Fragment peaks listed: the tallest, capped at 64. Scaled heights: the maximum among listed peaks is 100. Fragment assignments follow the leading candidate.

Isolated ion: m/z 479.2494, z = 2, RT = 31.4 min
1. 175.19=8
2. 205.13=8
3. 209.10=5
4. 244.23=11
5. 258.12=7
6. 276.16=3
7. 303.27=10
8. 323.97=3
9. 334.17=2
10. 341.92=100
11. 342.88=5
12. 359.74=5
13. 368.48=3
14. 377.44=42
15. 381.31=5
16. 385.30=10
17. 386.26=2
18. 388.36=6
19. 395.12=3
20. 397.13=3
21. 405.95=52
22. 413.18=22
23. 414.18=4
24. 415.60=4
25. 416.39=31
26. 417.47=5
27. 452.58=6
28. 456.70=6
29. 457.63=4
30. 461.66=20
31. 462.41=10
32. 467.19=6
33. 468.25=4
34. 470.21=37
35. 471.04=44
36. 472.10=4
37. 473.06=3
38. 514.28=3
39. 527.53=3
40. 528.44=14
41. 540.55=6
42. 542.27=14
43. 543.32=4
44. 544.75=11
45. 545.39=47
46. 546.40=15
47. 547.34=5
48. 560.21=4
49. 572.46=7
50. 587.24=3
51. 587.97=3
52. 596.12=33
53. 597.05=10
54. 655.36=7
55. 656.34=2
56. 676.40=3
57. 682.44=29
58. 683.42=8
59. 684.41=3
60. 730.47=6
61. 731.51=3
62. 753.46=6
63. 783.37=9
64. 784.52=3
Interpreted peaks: y1 = 175.19, b2 = 205.13, b3-H2O = 258.12, b3 = 276.16, y2 = 303.27, y5 2+ = 341.92, y6 2+ = 377.44, a4 = 385.30, y7 2+ = 405.95, b4 = 413.18, b4 isotope = 414.18, y3 = 416.39, y3 isotope = 417.47, precursor-H2O 2+ = 470.21, a5 = 514.28, y4-NH3 = 528.44, b5 = 542.27, b5 isotope = 543.32, y4 = 545.39, y4 isotope = 546.40, b6 = 655.36, b6 isotope = 656.34, y5 = 682.44, y5 isotope = 683.42, y6 = 753.46, b7 = 783.37, b7 isotope = 784.52
Best match: FGAHEIQR, probability 99%
Share of listed intensity explained: 65%; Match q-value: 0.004; Species: Magallana gigas; Neutral mass: 956.484 Da; Cleavage: one end was not made by the enzyme

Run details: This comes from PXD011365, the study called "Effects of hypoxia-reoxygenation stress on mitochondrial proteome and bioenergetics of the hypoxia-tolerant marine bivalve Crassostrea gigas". Organism: Magallana gigas. Conditions of this sample: material: gill mitochondria. For digestion, trypsin was used. Method used for fragmentation: CID. Fragments were measured at unit resolution, so match them within 0.5 m/z.